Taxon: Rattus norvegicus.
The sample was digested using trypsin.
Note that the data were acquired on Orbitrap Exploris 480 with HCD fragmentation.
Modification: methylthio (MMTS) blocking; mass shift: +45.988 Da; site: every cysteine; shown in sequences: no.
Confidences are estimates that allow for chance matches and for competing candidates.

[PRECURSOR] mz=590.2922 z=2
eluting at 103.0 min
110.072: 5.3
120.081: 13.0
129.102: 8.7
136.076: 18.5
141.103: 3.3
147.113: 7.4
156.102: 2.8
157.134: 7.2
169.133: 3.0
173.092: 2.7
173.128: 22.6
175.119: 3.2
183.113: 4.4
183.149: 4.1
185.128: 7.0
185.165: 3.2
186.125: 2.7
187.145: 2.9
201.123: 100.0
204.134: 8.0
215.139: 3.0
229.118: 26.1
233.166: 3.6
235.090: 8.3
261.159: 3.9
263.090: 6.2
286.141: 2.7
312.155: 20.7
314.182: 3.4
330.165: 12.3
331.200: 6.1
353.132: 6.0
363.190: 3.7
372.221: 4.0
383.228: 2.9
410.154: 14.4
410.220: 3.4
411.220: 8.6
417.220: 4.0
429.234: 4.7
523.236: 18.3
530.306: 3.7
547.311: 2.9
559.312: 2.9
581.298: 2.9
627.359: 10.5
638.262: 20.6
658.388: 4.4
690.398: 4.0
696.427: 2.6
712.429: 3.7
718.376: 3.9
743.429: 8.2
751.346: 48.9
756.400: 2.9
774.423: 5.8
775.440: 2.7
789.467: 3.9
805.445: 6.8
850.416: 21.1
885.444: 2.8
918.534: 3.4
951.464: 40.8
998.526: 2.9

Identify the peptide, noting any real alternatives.
DITVLDLGCGK
Confidence: almost certain, 99%

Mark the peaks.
[(147.113, "y1"), (204.134, "y2"), (353.132, "y3"), (410.154, "y4"), (523.236, "y5"), (638.262, "y6"), (751.346, "y7"), (850.416, "y8"), (951.464, "y9"), (229.118, "b2"), (330.165, "b3"), (429.234, "b4"), (129.102, "y1-18"), (186.125, "y2-18"), (312.155, "b3-18"), (411.220, "b4-18"), (201.123, "a2"), (187.145, "internal IT-28"), (215.139, "internal IT"), (286.141, "internal DLG")]

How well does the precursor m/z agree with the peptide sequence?
Against the calculated m/z of 590.2910, the error is +2.0 ppm.